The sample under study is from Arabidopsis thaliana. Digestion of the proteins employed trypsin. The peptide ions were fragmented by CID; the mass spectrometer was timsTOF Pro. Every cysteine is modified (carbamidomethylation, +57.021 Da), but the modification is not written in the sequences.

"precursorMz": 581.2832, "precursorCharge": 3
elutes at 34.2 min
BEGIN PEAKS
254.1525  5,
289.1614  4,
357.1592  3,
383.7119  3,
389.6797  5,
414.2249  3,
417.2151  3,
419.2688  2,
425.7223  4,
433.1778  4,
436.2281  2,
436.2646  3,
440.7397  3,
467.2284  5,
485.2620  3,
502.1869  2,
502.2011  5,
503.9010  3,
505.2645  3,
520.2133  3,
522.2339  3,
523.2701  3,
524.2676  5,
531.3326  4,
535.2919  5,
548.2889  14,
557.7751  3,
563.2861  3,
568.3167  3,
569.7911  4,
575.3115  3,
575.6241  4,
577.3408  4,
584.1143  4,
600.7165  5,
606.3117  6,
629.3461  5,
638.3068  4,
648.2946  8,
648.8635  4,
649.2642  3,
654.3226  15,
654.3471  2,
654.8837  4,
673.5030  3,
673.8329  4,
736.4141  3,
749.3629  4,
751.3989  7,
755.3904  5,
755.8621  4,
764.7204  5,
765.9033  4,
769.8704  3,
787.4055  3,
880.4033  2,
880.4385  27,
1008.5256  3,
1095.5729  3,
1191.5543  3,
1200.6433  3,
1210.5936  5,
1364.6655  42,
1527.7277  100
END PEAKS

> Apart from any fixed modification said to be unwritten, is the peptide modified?
No modification to report.

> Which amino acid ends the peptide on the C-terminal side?
Arginine, i.e. R.

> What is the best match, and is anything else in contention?
#1 TIYGPDSKELDSFNR [confident, 99%]

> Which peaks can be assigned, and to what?
289.1614	y2
523.2701	y4
638.3068	y5
880.4385	y7
1008.5256	y8
1095.5729	y9
548.2889	y9++
1210.5936	y10
654.3226	y11++
1364.6655	y12
1527.7277	y13
505.2645	y4-H2O
673.8329	y12-H2O++
755.8621	y13-NH3++
417.2151	b4-H2O
575.6241	p-NH3+++
433.1778	YGPD internal

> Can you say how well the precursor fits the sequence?
The calculated m/z equals 581.2846; accordingly, the error equals -2.4 ppm.

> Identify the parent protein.
(thale cress) hypothetical protein (AXX17_At5g01860, A0A178UEN5), residues 154 to 168; number of other genes with the same peptide: 1.

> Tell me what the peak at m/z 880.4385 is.
Identity of m/z 880.4385: y7 - the last 7 residues (ELDSFNR), charge 1+.